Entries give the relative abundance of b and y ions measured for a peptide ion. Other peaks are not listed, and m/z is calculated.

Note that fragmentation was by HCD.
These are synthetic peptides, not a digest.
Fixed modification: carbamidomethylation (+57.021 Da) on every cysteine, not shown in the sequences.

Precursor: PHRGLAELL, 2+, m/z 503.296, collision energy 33
picco 132.102 int. 162 "y1"
picco 235.119 int. 47 "b2"
picco 245.186 int. 139 "y2"
picco 281.166 int. 39 "b5 2+"
picco 316.685 int. 152 "b6 2+"
picco 381.206 int. 674 "b7 2+"
picco 391.220 int. 40 "b3"
picco 437.748 int. 196 "b8 2+"
picco 448.242 int. 9 "b4"
picco 454.769 int. 28 "y8 2+"
picco 561.326 int. 71 "b5"
picco 632.363 int. 164 "b6"
picco 761.405 int. 999 "b7"
picco 771.472 int. 72 "y7"
picco 874.489 int. 159 "b8"
picco 908.531 int. 88 "y8"

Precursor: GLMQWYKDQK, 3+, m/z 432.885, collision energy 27
picco 147.113 int. 53 "y1"
picco 171.113 int. 184 "b2"
picco 259.650 int. 5 "y4 2+"
picco 275.171 int. 204 "y2"
picco 302.153 int. 9 "b3"
picco 341.182 int. 11 "y5 2+"
picco 390.198 int. 61 "y3"
picco 434.222 int. 78 "y6 2+"
picco 498.251 int. 147 "y7 2+"
picco 518.293 int. 66 "y4"
picco 563.771 int. 999 "y8 2+"
picco 620.313 int. 13 "y9 2+"
picco 681.357 int. 145 "y5"
picco 867.436 int. 385 "y6"
picco 995.495 int. 26 "y7"

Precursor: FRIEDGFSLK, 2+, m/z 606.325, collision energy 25
picco 147.113 int. 769 "y1"
picco 260.197 int. 333 "y2"
picco 304.177 int. 106 "b2"
picco 347.229 int. 268 "y3"
picco 359.680 int. 6 "b6 2+"
picco 417.261 int. 15 "b3"
picco 433.214 int. 33 "b7 2+"
picco 476.730 int. 134 "b8 2+"
picco 494.297 int. 21 "y4"
picco 532.790 int. 27 "y9 2+"
picco 533.272 int. 14 "b9 2+"
picco 546.303 int. 154 "b4"
picco 551.319 int. 865 "y5"
picco 661.330 int. 999 "b5"
picco 666.346 int. 116 "y6"
picco 718.352 int. 94 "b6"
picco 795.388 int. 41 "y7"
picco 865.420 int. 232 "b7"
picco 908.472 int. 149 "y8"
picco 952.452 int. 508 "b8"
picco 1065.536 int. 639 "b9"

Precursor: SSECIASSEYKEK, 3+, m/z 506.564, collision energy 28
picco 147.113 int. 833 "y1"
picco 175.071 int. 614 "b2"
picco 435.714 int. 358 "y7 2+"
picco 471.232 int. 483 "y8 2+"
picco 527.774 int. 349 "y9 2+"
picco 607.790 int. 879 "y10 2+"
picco 672.311 int. 999 "y11 2+"
picco 715.827 int. 639 "y12 2+"
picco 783.388 int. 296 "y6"
picco 870.420 int. 406 "y7"
picco 941.457 int. 343 "y8"

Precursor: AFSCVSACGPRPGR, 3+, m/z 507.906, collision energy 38
picco 175.119 int. 231 "y1"
picco 219.113 int. 194 "b2"
picco 232.140 int. 36 "y2"
picco 291.677 int. 15 "y5 2+"
picco 306.145 int. 22 "b3"
picco 320.188 int. 60 "y6 2+"
picco 329.193 int. 263 "y3"
picco 400.203 int. 67 "y7 2+"
picco 435.722 int. 116 "y8 2+"
picco 479.238 int. 913 "y9 2+"
picco 528.772 int. 715 "y10 2+"
picco 608.787 int. 328 "y11 2+"
picco 639.369 int. 49 "y6"
picco 652.303 int. 999 "y12 2+"
picco 725.838 int. 29 "y13 2+"
picco 799.399 int. 32 "y7"
picco 957.468 int. 50 "y9"
picco 1056.537 int. 16 "y10"

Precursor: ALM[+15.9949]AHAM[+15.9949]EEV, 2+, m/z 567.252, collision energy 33
picco 118.086 int. 592 "y1"
picco 185.128 int. 767 "b2"
picco 247.129 int. 76 "y2"
picco 306.152 int. 44 "b6 2+"
picco 332.164 int. 177 "b3"
picco 379.670 int. 298 "b7 2+"
picco 403.201 int. 54 "b4"
picco 444.191 int. 319 "b8 2+"
picco 508.712 int. 74 "b9 2+"
picco 540.260 int. 262 "b5"
picco 611.297 int. 441 "b6"
picco 731.303 int. 64 "y6"
picco 758.332 int. 565 "b7"
picco 802.340 int. 122 "y7"
picco 887.375 int. 999 "b8"
picco 949.375 int. 313 "y8"
picco 1016.418 int. 518 "b9"

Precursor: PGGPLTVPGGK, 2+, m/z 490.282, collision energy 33
picco 147.113 int. 98 "y1"
picco 155.081 int. 281 "b2"
picco 204.134 int. 73 "y2"
picco 212.103 int. 238 "b3"
picco 261.156 int. 95 "y3"
picco 309.156 int. 40 "b4"
picco 358.208 int. 999 "y4"
picco 384.734 int. 117 "y8 2+"
picco 413.245 int. 34 "y9 2+"
picco 422.240 int. 114 "b5"
picco 457.277 int. 129 "y5"
picco 523.287 int. 65 "b6"
picco 558.325 int. 153 "y6"
picco 622.356 int. 45 "b7"
picco 671.409 int. 57 "y7"
picco 768.461 int. 98 "y8"
picco 825.483 int. 121 "y9"
picco 833.452 int. 12 "b10"
picco 882.504 int. 256 "y10"

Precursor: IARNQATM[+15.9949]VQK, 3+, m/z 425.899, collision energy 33
picco 147.113 int. 999 "y1"
picco 185.128 int. 168 "b2"
picco 275.171 int. 410 "y2"
picco 292.169 int. 227 "b5 2+"
picco 327.688 int. 153 "b6 2+"
picco 374.240 int. 492 "y3"
picco 455.272 int. 371 "b4"
picco 501.263 int. 132 "b9 2+"
picco 521.275 int. 261 "y4"
picco 581.803 int. 726 "y10 2+"
picco 583.331 int. 585 "b5"
picco 622.323 int. 513 "y5"
picco 654.368 int. 187 "b6"